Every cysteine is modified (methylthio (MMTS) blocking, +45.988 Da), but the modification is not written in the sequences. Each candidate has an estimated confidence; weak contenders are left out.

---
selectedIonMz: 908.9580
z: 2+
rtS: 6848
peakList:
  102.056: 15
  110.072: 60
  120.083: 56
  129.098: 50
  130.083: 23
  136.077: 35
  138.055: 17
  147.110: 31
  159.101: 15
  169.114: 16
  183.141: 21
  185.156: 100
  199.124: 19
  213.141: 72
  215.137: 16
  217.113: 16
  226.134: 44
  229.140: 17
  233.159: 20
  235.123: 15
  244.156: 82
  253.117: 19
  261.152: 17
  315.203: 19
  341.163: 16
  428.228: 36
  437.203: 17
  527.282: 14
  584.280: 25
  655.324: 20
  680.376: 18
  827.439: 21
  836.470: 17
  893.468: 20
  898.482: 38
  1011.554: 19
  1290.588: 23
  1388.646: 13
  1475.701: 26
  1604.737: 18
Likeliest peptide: VLESDDFLAFHDIAPK (fairly high)
Mods: none | Elemental formula: C84H125N19O26 | Mass error: -1.6 ppm | Intensity explained: 25% | Bonds covered: 7 of 15 | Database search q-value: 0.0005
Fragment ions:
ion	m/z
Imm-E	102.06
Imm-H	110.07
Imm-F	120.08
y3	315.20
y6	680.38
y7	827.44
y8	898.48
y9	1011.55
y13	1475.70
y14	1604.74

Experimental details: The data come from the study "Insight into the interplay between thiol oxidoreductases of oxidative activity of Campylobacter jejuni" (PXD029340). Origin (species): Campylobacter jejuni subsp. jejuni 81116. The study characterises the oxidative Dsb disulfide-bond system of Campylobacter jejuni, combining structural and biochemical work on two monomeric DsbA proteins. Comparative proteomics of periplasmic extracts compared wild-type cells with a double mutant lacking DsbA1 and C8J_1298, with three biological replicates each, to identify Dsb substrates. Peptides were produced with trypsin as the protease. Which instrument? Q Exactive.